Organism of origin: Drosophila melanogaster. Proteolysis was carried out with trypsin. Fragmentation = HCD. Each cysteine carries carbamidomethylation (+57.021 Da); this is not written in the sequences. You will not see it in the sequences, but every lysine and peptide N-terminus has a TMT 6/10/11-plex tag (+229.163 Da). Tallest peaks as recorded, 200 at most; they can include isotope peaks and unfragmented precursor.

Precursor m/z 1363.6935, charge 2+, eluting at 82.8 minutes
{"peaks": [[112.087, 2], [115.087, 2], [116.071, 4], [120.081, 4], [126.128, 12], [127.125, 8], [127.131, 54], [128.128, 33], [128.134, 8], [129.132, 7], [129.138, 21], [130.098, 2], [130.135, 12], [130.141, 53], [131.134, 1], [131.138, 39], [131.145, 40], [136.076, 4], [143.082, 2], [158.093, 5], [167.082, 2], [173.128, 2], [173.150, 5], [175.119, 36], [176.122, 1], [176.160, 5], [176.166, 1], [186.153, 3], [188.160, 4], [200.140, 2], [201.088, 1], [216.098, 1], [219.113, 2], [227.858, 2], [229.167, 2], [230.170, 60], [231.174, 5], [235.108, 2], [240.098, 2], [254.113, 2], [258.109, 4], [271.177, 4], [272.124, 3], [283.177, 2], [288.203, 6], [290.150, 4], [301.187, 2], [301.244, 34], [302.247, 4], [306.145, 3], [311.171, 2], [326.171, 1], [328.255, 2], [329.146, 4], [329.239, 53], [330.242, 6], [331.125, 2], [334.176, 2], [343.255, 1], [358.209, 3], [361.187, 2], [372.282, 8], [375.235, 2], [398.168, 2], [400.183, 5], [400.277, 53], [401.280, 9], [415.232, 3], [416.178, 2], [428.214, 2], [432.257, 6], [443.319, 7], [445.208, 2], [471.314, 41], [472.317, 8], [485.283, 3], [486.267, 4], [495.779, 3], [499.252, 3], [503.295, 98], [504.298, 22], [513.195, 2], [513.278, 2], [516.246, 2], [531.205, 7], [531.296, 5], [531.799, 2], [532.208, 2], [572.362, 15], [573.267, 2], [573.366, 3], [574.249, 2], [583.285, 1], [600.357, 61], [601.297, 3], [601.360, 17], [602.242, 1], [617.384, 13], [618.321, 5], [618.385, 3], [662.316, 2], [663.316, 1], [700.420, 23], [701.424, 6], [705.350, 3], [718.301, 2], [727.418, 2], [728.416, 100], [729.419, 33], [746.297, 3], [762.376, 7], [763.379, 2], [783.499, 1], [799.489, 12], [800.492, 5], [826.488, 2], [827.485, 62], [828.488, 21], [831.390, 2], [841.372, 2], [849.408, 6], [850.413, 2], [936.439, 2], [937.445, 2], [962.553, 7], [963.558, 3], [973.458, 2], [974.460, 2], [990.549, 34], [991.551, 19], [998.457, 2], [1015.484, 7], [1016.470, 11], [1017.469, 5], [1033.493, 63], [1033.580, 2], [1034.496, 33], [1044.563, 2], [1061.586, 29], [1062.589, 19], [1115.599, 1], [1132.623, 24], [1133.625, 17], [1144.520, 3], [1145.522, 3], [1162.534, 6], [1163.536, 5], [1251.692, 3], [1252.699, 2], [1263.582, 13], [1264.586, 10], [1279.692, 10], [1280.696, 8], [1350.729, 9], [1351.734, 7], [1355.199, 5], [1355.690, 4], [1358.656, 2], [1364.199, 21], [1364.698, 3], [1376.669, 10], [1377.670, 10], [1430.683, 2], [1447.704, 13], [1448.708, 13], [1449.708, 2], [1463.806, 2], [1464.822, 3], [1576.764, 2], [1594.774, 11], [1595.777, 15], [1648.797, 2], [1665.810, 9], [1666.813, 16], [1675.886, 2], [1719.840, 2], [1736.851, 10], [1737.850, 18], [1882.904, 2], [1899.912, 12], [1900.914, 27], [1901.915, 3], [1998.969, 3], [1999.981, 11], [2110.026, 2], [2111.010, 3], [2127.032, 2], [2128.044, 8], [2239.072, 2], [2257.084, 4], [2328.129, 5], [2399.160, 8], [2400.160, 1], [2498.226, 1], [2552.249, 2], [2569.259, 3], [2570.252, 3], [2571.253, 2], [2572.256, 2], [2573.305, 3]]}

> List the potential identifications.
1) VAAEQVYAAFALTEPSSGSDAGSIR - 99%

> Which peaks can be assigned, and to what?
- 112.087: Imm-R-NH3
- 115.087: AA-CO internal
- 120.081: Imm-F
- 126.128: reporter
- 127.125: reporter
- 127.131: reporter
- 128.128: reporter
- 128.134: reporter
- 129.132: reporter
- 129.138: reporter
- 130.135: reporter
- 130.141: reporter
- 131.134: reporter
- 131.138: reporter
- 131.145: reporter
- 136.076: Imm-Y
- 143.082: AA internal
- 158.093: y1-NH3
- 175.119: y1
- 176.122: y1 13C
- 201.088: AE internal
- 216.098: AGS internal
- 219.113: AF internal
- 230.170: intact tag
- 231.174: intact tag 13C
- 235.108: YA internal
- 240.098: EQ-H2O internal
- 254.113: AAE-H2O internal
- 258.109: EQ internal
- 271.177: y2-NH3
- 272.124: AAE internal
- 288.203: y2
- 290.150: AAF internal
- 301.244: a1
- 302.247: a1 13C
- 306.145: YAA internal
- 329.146: AEQ internal
- 329.239: b1
- 330.242: b1 13C
- 331.125: GSDA internal
- 334.176: VYA internal
- 358.209: y3-NH3
- 361.187: AAFA internal
- 372.282: a2
- 375.235: y3
- 400.183: AAEQ internal
- 400.277: b2
- 401.280: b2 13C
- 415.232: y4-NH3
- 416.178: PSSGS internal
- 428.214: AEQV internal
- 432.257: y4
- 443.319: a3
- 471.314: b3
- 472.317: b3 13C
- 485.283: y5-H2O
- 486.267: y5-NH3
- 503.295: y5
- 504.298: y5 13C
- 531.205: PSSGSD internal
- 532.208: PSSGSD internal 13C
- 572.362: a4
- 573.366: a4 13C
- 600.357: b4
- 601.297: y6-NH3
- 601.360: b4 13C
- 618.321: y6
- 700.420: a5
- 701.424: a5 13C
- 705.350: y7
- 728.416: b5
- 729.419: b5 13C
- 762.376: y8
- 763.379: y8 13C
- 799.489: a6
- 800.492: a6 13C
- 827.485: b6
- 828.488: b6 13C
- 831.390: y9-H2O
- 849.408: y9
- 850.413: y9 13C
- 936.439: y10
- 937.445: y10 13C
- 962.553: a7
- 963.558: a7 13C
- 990.549: b7
- 991.551: b7 13C
- 1015.484: y11-H2O
- 1016.470: y11-NH3
- 1017.469: y11-NH3 13C
- 1033.493: y11
- 1034.496: y11 13C
- 1044.563: b8-NH3
- 1061.586: b8
- 1062.589: b8 13C
- 1115.599: b9-NH3
- 1132.623: b9
- 1133.625: b9 13C
- 1144.520: y12-H2O
- 1145.522: y12-H2O 13C
- 1162.534: y12
- 1163.536: y12 13C
- 1251.692: a10
- 1252.699: a10 13C
- 1263.582: y13
- 1264.586: y13 13C
- 1279.692: b10
- 1280.696: b10 13C
- 1350.729: b11
- 1351.734: b11 13C
- 1358.656: y14-H2O
- 1376.669: y14
- 1377.670: y14 13C
- 1430.683: y15-NH3
- 1447.704: y15
- 1448.708: y15 13C
- 1449.708: y15 13C2
- 1463.806: b12
- 1464.822: b12 13C
- 1576.764: y16-H2O
- 1594.774: y16
- 1595.777: y16 13C
- 1648.797: y17-NH3
- 1665.810: y17
- 1666.813: y17 13C
- 1675.886: b14-H2O
- 1736.851: y18
- 1737.850: y18 13C
- 1899.912: y19
- 1900.914: y19 13C
- 1901.915: y19 13C2
- 1998.969: y20
- 2110.026: y21-NH3
- 2127.032: y21
- 2239.072: y22-NH3